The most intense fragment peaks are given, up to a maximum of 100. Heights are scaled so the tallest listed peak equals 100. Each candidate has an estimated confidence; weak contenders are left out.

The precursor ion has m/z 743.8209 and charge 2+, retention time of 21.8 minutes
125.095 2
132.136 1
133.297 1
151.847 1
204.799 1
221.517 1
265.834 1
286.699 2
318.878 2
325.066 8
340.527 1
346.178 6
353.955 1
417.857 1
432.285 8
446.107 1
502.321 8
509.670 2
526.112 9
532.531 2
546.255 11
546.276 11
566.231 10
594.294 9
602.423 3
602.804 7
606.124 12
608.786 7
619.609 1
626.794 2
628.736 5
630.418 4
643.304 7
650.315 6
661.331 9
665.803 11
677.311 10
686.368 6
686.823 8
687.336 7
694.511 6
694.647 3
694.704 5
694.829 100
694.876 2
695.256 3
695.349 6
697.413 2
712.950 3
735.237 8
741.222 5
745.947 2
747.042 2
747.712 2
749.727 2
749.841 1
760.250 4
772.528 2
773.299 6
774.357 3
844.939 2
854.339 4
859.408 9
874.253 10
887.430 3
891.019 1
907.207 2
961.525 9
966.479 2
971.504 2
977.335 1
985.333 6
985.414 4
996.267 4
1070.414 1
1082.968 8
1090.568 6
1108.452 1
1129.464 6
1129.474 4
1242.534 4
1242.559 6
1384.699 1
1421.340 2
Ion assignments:
502.321	y4
526.112	b4
594.294	y10-NH3^2
602.804	y10^2
630.418	y5
694.829	prec-H3PO4^2
961.525	y8
985.333	b8
1090.568	y9
1129.464	b10-H3PO4
1242.559	b11-H3PO4
Proposed sequence: S[+79.9663]DNEEDSKIELK
Confidence: 0.99
Modified residues: phosphorylation on S1
Calculated mass: 1485.6236 Da
Mass error: +2.5 ppm
Matched intensity: 36%
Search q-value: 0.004
Protein match: Lamina-associated polypeptide 2, isoforms beta/gamma (TMPO, P42167)
Species: Homo sapiens
Measured neutral mass: 1485.627 Da
Order not shown by the fragments: S1-D2, E5-S7, I9-K12

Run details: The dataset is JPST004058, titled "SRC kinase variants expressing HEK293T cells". This one is from Homo sapiens. Conditions of this sample: strain: HEK293T; material: cell lysate; extract: TiO2 phosphopeptide enrichment; genotype: GFP only (control). Enzyme: trypsin.